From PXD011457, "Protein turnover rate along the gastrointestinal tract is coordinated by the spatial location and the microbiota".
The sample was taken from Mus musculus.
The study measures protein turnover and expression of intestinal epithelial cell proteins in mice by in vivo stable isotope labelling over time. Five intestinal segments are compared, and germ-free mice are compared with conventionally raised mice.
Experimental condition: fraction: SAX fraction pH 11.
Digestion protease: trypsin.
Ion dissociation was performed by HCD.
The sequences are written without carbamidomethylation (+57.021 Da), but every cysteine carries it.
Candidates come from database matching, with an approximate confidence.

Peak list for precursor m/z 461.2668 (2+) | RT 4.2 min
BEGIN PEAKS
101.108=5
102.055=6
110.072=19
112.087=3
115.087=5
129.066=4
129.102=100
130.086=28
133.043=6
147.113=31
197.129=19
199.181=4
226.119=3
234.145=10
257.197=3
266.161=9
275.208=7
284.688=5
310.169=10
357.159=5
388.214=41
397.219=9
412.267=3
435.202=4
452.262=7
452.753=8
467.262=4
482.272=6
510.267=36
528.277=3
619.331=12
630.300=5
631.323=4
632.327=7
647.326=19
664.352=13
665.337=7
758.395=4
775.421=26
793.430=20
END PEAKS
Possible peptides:
1. (pyro)-QIERHKK 0.45
2. (pyro)-QLERHKK 0.45
Neutral mass: 920.519 Da
Assigned peaks, taking the likeliest candidate: 129.102 -> y1-H2O | 388.214 -> b6(2+) | 510.267 -> b4 | 147.113 -> y1 | 130.086 -> y1-NH3 | 775.421 -> b6 | 197.129 -> a2 | 647.326 -> b5 | 110.072 -> immonium H | 619.331 -> a5 | 266.161 -> int HK | 452.753 -> precursor-NH3(2+) | 275.208 -> y2 | 452.262 -> precursor-H2O(2+) | 482.272 -> a4 | 102.055 -> immonium E | 284.688 -> y4(2+) | 101.108 -> immonium K | 630.300 -> b5-NH3 | 758.395 -> b6-NH3 | 257.197 -> y2-H2O | 412.267 -> y3 | 112.087 -> immonium R-NH3